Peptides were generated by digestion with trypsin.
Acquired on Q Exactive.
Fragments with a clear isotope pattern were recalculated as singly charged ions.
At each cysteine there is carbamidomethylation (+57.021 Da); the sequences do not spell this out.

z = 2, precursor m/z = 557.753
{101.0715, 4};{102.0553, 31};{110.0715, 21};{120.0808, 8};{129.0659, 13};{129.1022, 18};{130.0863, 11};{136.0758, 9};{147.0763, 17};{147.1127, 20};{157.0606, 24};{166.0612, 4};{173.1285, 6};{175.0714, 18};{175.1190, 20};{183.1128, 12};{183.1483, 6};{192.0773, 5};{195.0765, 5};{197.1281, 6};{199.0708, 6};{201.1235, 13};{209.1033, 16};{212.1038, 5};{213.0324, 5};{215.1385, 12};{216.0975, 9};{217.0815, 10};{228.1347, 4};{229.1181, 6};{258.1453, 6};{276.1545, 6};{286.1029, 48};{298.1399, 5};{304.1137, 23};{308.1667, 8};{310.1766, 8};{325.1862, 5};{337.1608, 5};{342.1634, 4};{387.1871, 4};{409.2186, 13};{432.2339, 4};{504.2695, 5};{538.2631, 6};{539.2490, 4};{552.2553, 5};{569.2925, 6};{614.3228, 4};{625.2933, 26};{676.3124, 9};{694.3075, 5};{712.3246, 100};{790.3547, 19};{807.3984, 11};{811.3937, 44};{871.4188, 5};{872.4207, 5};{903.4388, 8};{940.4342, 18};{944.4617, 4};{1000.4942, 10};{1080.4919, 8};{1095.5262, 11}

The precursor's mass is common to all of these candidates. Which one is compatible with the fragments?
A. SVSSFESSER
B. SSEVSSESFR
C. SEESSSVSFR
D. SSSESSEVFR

Chosen: B (SSEVSSESFR). Matches (b and y ions) = 1 for A, 9 for B, 3 for C and 3 for D.

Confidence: 99%
Peak annotations: Imm-E 102.0553, Imm-F 120.0808, a2 147.0763, b2-H2O 157.0606, b2 175.0714, y1 175.1190, SE-H2O internal 199.0708, EV-CO internal 201.1235, SE internal 217.0815, EV internal 229.1181, b3-H2O 286.1029, b3 304.1137, y3 409.2186, y4 538.2631, y5 625.2933, y6 712.3246, y7 811.3937, y8 940.4342